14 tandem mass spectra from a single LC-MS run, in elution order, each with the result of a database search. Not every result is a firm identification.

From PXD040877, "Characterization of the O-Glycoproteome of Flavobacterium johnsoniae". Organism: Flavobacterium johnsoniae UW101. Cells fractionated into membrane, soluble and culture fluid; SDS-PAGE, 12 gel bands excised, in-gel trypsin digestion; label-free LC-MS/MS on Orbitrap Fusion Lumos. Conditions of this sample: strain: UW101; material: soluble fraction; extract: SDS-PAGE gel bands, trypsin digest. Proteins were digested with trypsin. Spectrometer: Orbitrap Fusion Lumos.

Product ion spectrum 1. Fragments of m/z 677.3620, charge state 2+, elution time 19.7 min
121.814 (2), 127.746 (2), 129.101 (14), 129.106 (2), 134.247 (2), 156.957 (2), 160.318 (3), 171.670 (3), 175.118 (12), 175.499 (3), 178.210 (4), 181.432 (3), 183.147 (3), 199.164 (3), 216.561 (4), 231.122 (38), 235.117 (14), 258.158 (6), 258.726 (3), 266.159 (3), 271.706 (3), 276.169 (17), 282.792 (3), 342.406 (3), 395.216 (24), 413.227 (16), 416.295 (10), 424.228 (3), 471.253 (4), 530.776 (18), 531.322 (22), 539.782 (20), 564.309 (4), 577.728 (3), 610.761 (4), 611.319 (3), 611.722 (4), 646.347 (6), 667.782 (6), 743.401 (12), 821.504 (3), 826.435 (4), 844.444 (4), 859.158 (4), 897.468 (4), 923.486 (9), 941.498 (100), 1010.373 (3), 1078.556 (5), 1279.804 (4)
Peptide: FKHPTPN[Deamidated]DIKR - 0.99
Assigned peaks: y1+ at 175.118, y3+ at 416.295, y4+ at 531.322, y5+ at 646.347, y6+ at 743.401, y7+ at 844.444, y8+ at 941.498, y8++ at 471.253, y9+ at 1078.556, y9++ at 539.782, b2+ at 276.169, b3+ at 413.227, b5+ at 611.319, y7-H2O+ at 826.435, y8-H2O+ at 923.486, y9-H2O++ at 530.776, b2-H2O+ at 258.158, b3-H2O+ at 395.216, HP internal at 235.117, KH internal at 266.159

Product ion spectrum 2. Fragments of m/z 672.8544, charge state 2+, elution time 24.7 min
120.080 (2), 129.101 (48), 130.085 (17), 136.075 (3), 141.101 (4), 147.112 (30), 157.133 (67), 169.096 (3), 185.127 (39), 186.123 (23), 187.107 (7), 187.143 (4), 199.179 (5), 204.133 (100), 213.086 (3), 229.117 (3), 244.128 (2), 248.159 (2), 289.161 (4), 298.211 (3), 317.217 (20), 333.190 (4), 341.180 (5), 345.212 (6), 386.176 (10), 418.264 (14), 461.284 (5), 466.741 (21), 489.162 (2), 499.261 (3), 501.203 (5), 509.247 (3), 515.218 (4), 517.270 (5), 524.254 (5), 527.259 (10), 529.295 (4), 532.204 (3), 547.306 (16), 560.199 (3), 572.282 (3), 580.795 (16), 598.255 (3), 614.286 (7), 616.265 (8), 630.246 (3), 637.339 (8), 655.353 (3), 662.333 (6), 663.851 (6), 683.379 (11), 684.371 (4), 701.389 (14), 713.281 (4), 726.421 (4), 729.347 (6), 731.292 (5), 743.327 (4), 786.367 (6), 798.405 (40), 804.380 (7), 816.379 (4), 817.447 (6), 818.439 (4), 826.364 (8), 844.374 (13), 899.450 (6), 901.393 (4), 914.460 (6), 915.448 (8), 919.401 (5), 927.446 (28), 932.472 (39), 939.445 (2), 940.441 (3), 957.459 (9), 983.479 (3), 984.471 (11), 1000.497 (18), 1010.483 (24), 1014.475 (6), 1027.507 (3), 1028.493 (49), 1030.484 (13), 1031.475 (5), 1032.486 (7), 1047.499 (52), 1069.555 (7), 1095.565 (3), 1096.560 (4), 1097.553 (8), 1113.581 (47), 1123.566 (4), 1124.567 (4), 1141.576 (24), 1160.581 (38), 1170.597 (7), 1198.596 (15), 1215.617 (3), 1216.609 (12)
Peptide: ALIDNRN[Deamidated]ETIGK - 0.99
Assigned peaks: y1+ at 147.112, y2+ at 204.133, y3+ at 317.217, y4+ at 418.264, y5+ at 547.306, y6+ at 662.333, y7+ at 818.439, y8+ at 932.472, y8++ at 466.741, y9+ at 1047.499, y9++ at 524.254, y10+ at 1160.581, y10++ at 580.795, y11++ at 637.339, b2+ at 185.127, b3+ at 298.211, b6+ at 683.379, b7+ at 798.405, b8+ at 927.446, b9+ at 1028.493, b10+ at 1141.576, b11+ at 1198.596, y1-H2O+ at 129.101, y1-NH3+ at 130.085, y2-H2O+ at 186.123, y2-NH3+ at 187.107, y5-H2O+ at 529.295, y8-H2O+ at 914.460, y8-NH3+ at 915.448, y10-NH3++ at 572.282, b6-H2O++ at 333.190, b9-H2O+ at 1010.483, b10-H2O+ at 1123.566, a2+ at 157.133, a8+ at 899.450, a9+ at 1000.497, a10+ at 1113.581, a11+ at 1170.597, precursor-H2O++ at 663.851, ID internal at 229.117, DNR internal at 386.176, IDNR internal at 499.261, DNRN[Deamidated] internal at 501.203, NRN[Deamidated]E internal at 515.218, b10-H2O+ 13C at 1124.567

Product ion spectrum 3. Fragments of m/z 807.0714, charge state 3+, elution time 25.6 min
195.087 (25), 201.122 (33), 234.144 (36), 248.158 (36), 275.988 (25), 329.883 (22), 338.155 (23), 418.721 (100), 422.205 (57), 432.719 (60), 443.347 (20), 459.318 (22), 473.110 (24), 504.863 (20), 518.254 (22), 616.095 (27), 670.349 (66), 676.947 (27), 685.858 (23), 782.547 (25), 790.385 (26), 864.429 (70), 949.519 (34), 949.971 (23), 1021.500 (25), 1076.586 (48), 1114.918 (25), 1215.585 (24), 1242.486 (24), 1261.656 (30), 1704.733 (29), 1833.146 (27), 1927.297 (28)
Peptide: LGDRLDGHIVQGHVDQTGVC[Propionamide]TK - 0.40 or something else - 0.60
Assigned peaks: y2+ at 248.158, y3+ at 422.205, y9+ at 1021.500, y11+ at 1215.585, b6+ at 670.349, b8+ at 864.429, b8++ at 432.719, b10+ at 1076.586, b12+ at 1261.656, b18++ at 949.971, y7-NH3+ at 790.385, GH internal at 195.087

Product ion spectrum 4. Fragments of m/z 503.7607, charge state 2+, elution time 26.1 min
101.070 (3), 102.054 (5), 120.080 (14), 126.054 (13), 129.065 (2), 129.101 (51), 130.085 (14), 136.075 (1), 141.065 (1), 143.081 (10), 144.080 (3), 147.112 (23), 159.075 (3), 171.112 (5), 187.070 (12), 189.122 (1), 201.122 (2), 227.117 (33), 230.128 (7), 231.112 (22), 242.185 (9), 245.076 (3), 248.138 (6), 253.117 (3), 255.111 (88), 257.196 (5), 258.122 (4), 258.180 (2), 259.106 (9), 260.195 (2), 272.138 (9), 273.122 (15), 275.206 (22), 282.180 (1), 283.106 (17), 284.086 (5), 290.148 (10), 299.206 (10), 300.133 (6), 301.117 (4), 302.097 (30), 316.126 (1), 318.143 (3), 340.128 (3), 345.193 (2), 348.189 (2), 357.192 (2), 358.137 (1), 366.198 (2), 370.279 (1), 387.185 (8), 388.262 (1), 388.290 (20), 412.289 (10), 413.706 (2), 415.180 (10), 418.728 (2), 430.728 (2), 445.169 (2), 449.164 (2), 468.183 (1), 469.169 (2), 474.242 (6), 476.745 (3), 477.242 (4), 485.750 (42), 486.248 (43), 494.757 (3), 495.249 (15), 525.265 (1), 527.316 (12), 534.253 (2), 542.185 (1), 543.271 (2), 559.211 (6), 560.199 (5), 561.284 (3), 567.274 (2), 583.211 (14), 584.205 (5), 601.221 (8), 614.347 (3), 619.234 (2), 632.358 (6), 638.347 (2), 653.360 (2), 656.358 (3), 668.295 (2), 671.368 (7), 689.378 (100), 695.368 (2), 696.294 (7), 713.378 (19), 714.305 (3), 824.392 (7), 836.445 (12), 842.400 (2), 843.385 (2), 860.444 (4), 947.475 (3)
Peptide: [Acetyl]-QFGEDLKK - 0.75 or something else - 0.25
Assigned peaks: y1+ at 147.112, y2+ at 275.206, y3+ at 388.290, y5+ at 632.358, y6+ at 689.378, y6++ at 345.193, y7+ at 836.445, y7++ at 418.728, b2+ at 318.143, b5+ at 619.234, y1-H2O+ at 129.101, y1-NH3+ at 130.085, y2-H2O+ at 257.196, y2-NH3+ at 258.180, y3-H2O+ at 370.279, y5-H2O+ at 614.347, y6-H2O+ at 671.368, b2-H2O+ at 300.133, b2-NH3+ at 301.117, b3-NH3+ at 358.137, b5-H2O+ at 601.221, b6-H2O+ at 714.305, b7-H2O+ at 842.400, b7-NH3+ at 843.385, a1+ at 143.081, a2+ at 290.148, precursor-H2O++ at 494.757, precursor-NH3++ at 495.249, GED-H2O internal at 284.086, GED internal at 302.097, GEDL internal at 415.180, FGED internal at 449.164, imm Q at 101.070, imm E at 102.054, imm F at 120.080

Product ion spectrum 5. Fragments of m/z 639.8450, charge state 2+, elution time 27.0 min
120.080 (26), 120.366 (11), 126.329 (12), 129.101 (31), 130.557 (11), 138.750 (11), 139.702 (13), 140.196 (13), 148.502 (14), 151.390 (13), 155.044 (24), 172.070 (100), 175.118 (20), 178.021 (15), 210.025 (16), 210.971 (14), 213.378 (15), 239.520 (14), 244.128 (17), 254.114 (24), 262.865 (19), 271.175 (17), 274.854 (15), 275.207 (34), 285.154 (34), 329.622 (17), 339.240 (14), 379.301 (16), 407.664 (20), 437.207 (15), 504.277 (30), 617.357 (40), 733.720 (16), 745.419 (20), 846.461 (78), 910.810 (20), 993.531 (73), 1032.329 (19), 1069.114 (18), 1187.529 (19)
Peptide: GNIFTQLNDKK via the M+1 peak - 0.99
Assigned peaks: y2+ at 275.207, y4+ at 504.277, y5+ at 617.357, y6+ at 745.419, y7+ at 846.461, y8+ at 993.531, b2+ at 172.070, b3+ at 285.154, y1-H2O+ at 129.101, b2-NH3+ at 155.044, DK internal at 244.128, imm F at 120.080

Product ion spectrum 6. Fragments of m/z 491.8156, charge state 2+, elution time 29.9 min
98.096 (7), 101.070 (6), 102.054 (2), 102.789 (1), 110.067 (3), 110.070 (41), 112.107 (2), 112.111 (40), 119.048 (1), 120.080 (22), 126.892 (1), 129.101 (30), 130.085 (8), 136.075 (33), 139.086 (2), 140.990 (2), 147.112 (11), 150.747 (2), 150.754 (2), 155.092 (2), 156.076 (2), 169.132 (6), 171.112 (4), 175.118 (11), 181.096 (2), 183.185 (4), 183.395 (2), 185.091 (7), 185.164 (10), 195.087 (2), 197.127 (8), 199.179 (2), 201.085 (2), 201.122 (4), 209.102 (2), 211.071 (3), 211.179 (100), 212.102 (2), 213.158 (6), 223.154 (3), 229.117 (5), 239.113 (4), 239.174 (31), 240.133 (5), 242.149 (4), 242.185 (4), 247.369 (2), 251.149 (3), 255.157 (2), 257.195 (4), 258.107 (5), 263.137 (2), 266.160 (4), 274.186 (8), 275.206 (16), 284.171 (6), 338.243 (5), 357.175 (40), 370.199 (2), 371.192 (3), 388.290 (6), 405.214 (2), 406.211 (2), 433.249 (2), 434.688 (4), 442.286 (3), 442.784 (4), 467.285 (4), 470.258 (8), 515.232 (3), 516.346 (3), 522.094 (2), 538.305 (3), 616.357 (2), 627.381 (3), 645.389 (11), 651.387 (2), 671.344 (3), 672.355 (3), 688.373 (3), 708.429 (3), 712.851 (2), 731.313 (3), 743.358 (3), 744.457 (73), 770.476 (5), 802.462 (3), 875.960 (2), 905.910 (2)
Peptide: [Delta:H(2)C(2)]-VIVEQIKK - 0.75 or something else - 0.25
Assigned peaks: y1+ at 147.112, y2+ at 275.206, y3+ at 388.290, y4+ at 516.346, y5+ at 645.389, y6+ at 744.457, b2+ at 239.174, b3+ at 338.243, b4+ at 467.285, b6+ at 708.429, y1-H2O+ at 129.101, y1-NH3+ at 130.085, y2-H2O+ at 257.195, y5-H2O+ at 627.381, a1+ at 98.096, a2+ at 211.179, VEQ internal at 357.175, EQI internal at 371.192, IVEQ internal at 470.258, imm Q at 101.070, imm E at 102.054

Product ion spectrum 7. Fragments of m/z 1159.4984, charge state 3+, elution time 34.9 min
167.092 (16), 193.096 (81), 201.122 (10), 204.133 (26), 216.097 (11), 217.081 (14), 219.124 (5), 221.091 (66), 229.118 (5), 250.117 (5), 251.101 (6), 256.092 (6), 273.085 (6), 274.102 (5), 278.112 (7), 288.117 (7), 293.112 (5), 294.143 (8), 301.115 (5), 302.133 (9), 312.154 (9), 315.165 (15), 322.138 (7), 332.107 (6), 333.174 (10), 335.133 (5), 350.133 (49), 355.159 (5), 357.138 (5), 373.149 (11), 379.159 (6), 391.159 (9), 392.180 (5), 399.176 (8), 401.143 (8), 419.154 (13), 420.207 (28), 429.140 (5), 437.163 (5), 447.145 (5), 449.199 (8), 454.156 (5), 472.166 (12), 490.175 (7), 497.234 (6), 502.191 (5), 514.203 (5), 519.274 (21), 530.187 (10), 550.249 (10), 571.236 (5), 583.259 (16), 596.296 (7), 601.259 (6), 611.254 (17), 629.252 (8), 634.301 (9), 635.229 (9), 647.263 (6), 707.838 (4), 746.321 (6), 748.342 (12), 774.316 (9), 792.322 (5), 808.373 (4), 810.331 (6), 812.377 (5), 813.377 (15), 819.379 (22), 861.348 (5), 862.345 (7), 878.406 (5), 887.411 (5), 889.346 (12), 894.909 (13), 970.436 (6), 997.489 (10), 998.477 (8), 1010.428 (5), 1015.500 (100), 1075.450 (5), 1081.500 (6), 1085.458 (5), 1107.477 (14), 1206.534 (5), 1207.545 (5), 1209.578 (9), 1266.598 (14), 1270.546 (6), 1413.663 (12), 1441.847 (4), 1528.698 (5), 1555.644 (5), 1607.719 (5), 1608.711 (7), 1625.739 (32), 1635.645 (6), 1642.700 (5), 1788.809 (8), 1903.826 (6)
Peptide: GYEVTNYGTDTDASVDYPDFGH[Carbamidomethyl]PVANDVSEGK - 0.90
Assigned peaks: y2+ at 204.133, y3+ at 333.174, y3++ at 167.092, y4+ at 420.207, y5+ at 519.274, y6+ at 634.301, y7+ at 748.342, y8+ at 819.379, y10+ at 1015.500, y11+ at 1209.578, y12+ at 1266.598, y13+ at 1413.663, y14+ at 1528.698, y15+ at 1625.739, y15++ at 813.377, y16+ at 1788.809, y16++ at 894.909, y17+ at 1903.826, b2+ at 221.091, b3+ at 350.133, b4+ at 449.199, b5+ at 550.249, y3-H2O+ at 315.165, y10-H2O+ at 997.489, y10-NH3+ at 998.477, y15-NH3+ at 1608.711, b6-NH3+ at 647.263, b7-NH3+ at 810.331, b15-H2O+ at 1555.644, a2+ at 193.096, a3+ at 322.138, VT internal at 201.122, TN internal at 216.097, TD internal at 217.081, EV internal at 229.118, NY-CO internal at 250.117, GTD-H2O internal at 256.092, GTD internal at 274.102, NY internal at 278.112, TDA internal at 288.117, YE internal at 293.112, AND internal at 301.115, SVD internal at 302.133, DTD internal at 332.107, NYG internal at 335.133, TNY internal at 379.159, YEV internal at 392.180, FGH[Carbamidomethyl] internal at 399.176, YGTD internal at 437.163, PVAND internal at 497.234, DFGH[Carbamidomethyl] internal at 514.203, PVANDV internal at 596.296, PDFGH[Carbamidomethyl] internal at 611.254

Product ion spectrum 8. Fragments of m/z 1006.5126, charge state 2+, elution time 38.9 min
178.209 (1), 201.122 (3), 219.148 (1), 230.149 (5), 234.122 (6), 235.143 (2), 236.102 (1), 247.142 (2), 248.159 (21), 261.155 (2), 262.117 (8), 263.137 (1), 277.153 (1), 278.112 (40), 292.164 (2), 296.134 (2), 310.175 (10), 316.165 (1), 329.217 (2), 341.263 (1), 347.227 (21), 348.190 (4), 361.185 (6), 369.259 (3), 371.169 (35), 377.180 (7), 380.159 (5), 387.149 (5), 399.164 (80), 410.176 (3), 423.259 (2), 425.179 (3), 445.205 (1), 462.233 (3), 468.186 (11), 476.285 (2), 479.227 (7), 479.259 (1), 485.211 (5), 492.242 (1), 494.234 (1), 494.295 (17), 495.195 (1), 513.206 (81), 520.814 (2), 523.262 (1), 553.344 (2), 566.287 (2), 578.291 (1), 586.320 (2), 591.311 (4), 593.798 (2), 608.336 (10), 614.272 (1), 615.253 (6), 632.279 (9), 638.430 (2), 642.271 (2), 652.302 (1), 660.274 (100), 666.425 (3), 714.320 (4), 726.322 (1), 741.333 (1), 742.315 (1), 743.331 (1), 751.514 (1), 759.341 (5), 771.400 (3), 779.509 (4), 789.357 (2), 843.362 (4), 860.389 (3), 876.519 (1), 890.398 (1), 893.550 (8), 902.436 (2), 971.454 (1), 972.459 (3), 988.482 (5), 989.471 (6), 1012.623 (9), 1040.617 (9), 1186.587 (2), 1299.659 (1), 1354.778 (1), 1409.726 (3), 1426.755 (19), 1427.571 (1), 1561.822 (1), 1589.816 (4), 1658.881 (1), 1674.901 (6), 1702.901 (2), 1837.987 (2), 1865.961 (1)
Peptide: SAHNLEHLINGIFSFANK - 0.75 or something else - 0.25
Assigned peaks: y2+ at 261.155, y4+ at 479.259, y5+ at 566.287, b3+ at 296.134, b4+ at 410.176, b5+ at 523.262, b6+ at 652.302, b7+ at 789.357, b8+ at 902.436, b11+ at 1186.587, b11++ at 593.798, b12+ at 1299.659, y4-NH3+ at 462.233

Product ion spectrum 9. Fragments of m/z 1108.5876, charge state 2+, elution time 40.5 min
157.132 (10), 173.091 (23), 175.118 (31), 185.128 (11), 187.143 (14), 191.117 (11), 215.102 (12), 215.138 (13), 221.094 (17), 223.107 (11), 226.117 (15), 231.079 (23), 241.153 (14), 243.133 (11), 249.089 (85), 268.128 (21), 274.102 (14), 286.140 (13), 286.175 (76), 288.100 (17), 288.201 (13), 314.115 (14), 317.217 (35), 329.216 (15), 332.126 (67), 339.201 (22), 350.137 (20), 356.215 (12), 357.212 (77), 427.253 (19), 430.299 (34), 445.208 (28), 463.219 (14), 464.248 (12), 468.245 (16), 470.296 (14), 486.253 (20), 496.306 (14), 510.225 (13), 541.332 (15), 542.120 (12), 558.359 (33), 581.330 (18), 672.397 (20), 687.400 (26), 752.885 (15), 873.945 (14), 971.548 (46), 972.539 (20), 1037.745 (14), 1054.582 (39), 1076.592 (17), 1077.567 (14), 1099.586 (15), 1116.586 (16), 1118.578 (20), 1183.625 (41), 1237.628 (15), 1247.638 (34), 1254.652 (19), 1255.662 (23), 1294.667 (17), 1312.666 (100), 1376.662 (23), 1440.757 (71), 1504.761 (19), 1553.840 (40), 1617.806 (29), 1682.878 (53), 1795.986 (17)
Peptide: unidentified

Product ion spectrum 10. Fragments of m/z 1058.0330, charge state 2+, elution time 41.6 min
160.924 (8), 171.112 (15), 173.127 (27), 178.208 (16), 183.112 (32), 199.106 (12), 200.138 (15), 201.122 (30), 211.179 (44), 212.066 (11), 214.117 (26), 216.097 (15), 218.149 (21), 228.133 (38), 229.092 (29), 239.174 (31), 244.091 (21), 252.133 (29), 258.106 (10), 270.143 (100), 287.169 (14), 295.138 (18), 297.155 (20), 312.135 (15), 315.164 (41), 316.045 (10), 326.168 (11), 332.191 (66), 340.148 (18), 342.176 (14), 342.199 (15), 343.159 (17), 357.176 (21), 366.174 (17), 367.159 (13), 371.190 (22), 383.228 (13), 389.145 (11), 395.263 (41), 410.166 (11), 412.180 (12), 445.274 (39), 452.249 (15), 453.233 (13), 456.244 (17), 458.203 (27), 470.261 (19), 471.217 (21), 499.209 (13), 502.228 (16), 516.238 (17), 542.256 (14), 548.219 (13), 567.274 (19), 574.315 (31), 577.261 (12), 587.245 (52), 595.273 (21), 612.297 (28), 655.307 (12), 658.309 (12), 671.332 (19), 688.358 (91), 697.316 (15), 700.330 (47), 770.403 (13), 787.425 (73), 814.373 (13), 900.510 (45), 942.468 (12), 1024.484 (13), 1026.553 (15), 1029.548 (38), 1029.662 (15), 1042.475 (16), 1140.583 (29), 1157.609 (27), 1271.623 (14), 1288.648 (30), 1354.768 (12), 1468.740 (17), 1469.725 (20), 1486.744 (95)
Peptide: ISSLNNPTMQEIVNELNAK - 0.99
Assigned peaks: y2+ at 218.149, y3+ at 332.191, y4+ at 445.274, y5+ at 574.315, y6+ at 688.358, y7+ at 787.425, y8+ at 900.510, y9+ at 1029.548, y10+ at 1157.609, y11+ at 1288.648, y13+ at 1486.744, b2+ at 201.122, y2-H2O+ at 200.138, y3-NH3+ at 315.164, y6-NH3+ at 671.332, y7-NH3+ at 770.403, y10-NH3+ at 1140.583, y11-NH3+ at 1271.623, y13-H2O+ at 1468.740, y13-NH3+ at 1469.725, b2-H2O+ at 183.112, b3-H2O+ at 270.143, b4-H2O+ at 383.228, b6-NH3+ at 612.297, a2+ at 173.127, PT-CO internal at 171.112, PT internal at 199.106, VN internal at 214.117, NE-CO internal at 216.097, LN internal at 228.133, NN internal at 229.092, NE internal at 244.091, QE internal at 258.106, LNN internal at 342.176, EIV internal at 342.199, VNE internal at 343.159, NEL internal at 357.176, QEI internal at 371.190, MQE internal at 389.145, EIVN internal at 456.244, PTMQ internal at 458.203, QEIV internal at 470.261, NELN internal at 471.217, MQEI internal at 502.228, PTMQE internal at 587.245, PTMQEI internal at 700.330

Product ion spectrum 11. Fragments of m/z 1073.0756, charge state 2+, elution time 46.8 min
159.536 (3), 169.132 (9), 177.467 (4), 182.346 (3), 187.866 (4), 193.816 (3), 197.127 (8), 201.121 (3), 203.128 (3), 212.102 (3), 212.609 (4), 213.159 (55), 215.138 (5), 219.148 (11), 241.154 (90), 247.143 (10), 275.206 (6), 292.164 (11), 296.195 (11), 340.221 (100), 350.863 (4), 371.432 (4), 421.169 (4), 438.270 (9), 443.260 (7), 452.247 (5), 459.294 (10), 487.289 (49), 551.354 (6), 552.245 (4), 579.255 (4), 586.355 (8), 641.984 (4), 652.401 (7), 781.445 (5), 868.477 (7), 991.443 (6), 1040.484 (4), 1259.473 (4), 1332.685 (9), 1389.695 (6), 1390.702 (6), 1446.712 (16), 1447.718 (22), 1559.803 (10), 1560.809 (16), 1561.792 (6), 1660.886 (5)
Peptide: [Delta:H(2)C(2)]-TLVFVIGGPYGFSETIYKK - 0.90
Assigned peaks: y2+ at 275.206, y3+ at 438.270, y4+ at 551.354, y5+ at 652.401, y6+ at 781.445, y7+ at 868.477, y11+ at 1332.685, y12+ at 1389.695, y13+ at 1446.712, y14+ at 1559.803, b2+ at 241.154, b3+ at 340.221, b4+ at 487.289, b5+ at 586.355, a2+ at 213.159, a4+ at 459.294, TI-H2O internal at 197.127, GGP internal at 212.102, TI internal at 215.138, VF-CO internal at 219.148, VF internal at 247.143, YK internal at 292.164, GFSE internal at 421.169, PYGFS internal at 552.245, y12+ 13C at 1390.702, y13+ 13C at 1447.718, y14+ 13C at 1560.809

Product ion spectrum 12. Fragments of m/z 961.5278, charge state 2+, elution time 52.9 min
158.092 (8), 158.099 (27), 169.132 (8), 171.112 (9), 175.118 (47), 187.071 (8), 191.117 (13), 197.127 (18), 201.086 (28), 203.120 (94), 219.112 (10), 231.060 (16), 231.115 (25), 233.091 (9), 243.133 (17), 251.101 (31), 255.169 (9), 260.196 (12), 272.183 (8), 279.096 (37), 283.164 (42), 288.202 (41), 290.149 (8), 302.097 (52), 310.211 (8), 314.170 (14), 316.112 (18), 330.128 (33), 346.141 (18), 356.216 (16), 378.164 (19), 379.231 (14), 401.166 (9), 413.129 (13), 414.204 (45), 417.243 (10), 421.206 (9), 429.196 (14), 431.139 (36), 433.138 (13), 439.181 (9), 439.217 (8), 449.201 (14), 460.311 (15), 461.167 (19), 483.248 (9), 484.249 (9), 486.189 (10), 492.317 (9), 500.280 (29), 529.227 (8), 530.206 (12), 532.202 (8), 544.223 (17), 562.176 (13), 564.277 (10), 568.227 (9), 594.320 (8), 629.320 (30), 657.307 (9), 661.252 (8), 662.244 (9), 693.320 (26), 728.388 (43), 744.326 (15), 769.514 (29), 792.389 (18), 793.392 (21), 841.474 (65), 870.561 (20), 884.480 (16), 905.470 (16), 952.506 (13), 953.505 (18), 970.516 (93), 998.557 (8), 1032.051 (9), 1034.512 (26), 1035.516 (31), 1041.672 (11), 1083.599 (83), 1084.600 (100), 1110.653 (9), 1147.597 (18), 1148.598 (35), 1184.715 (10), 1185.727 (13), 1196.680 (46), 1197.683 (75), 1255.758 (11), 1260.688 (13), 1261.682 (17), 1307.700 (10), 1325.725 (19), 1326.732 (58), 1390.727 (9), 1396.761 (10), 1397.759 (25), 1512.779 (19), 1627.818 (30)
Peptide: N[Deamidated]YVAFAAGSGITPVLSILK - 0.85 or something else - 0.15
Assigned peaks: y2+ at 260.196, y4+ at 460.311, y7+ at 769.514, y8+ at 870.561, y12+ at 1184.715, y13+ at 1255.758, b2+ at 279.096, b3+ at 378.164, b4+ at 449.201, a2+ at 251.101, a4+ at 421.206, y12+ 13C at 1185.727

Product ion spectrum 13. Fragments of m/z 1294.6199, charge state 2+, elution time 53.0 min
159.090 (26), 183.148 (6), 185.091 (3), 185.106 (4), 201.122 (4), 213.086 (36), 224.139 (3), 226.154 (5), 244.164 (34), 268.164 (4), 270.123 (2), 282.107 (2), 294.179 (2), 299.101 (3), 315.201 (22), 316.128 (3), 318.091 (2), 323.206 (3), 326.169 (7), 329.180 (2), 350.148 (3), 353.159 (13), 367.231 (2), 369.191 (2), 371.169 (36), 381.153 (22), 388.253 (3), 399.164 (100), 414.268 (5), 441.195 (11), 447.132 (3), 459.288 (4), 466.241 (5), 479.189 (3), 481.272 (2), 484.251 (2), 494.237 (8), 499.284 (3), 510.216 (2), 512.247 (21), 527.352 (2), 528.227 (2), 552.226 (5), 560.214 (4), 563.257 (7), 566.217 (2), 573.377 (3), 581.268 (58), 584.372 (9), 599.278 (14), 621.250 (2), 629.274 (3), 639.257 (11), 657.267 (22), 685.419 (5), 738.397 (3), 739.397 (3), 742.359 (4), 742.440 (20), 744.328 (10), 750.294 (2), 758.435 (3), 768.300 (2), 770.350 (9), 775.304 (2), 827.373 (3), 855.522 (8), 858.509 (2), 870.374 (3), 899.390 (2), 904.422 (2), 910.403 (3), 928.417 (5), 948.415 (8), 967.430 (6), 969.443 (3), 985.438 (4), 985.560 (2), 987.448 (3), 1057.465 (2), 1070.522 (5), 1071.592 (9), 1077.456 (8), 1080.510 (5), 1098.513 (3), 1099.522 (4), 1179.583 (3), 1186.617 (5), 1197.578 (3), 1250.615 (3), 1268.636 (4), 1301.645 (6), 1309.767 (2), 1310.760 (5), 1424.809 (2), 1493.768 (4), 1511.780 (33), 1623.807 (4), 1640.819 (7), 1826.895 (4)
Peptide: [Delta:H(2)C(2)]-EGWLSYWEPIDDSEIGTGLVAPK - 0.90
Assigned peaks: y2+ at 244.164, y3+ at 315.201, y4+ at 414.268, y5+ at 527.352, y6+ at 584.372, y7+ at 685.419, y8+ at 742.440, y9+ at 855.522, y11+ at 1071.592, y12+ at 1186.617, y13+ at 1301.645, y15+ at 1511.780, y16+ at 1640.819, y17+ at 1826.895, b2+ at 213.086, b3+ at 399.164, b4+ at 512.247, b5+ at 599.278, b7+ at 948.415, b8+ at 1077.456, y2-H2O+ at 226.154, y15-H2O+ at 1493.768, y16-NH3+ at 1623.807, y21-H2O++ at 1179.583, b3-H2O+ at 381.153, b4-H2O+ at 494.237, b5-H2O+ at 581.268, b6-H2O+ at 744.328, a2+ at 185.091, a3+ at 371.169, a4+ at 484.251, LS internal at 201.122, VAP internal at 268.164, WE internal at 316.128, DDS internal at 318.091, PID internal at 326.169, IGTG internal at 329.180, YW internal at 350.148, PIDD internal at 441.195, DDSE internal at 447.132, YWE internal at 479.189, PIDDS internal at 528.227, SYWE internal at 566.217, PIDDSE internal at 657.267, imm W at 159.090

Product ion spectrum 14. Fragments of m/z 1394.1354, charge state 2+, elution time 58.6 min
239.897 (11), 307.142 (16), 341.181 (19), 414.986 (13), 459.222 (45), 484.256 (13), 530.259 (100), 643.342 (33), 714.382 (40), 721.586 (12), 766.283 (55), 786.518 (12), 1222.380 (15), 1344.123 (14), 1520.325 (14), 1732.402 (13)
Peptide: [Delta:H(2)C(2)]-LFDGAIALLPC[Carbamidomethyl]ASLNFYEPC[Carbamidomethyl]SDC[Carbamidomethyl]K - 0.40 or something else - 0.60
Assigned peaks: y2+ at 307.142, y6+ at 766.283, b4+ at 459.222, b5+ at 530.259, b6+ at 643.342, b7+ at 714.382, LLPC[Carbamidomethyl] internal at 484.256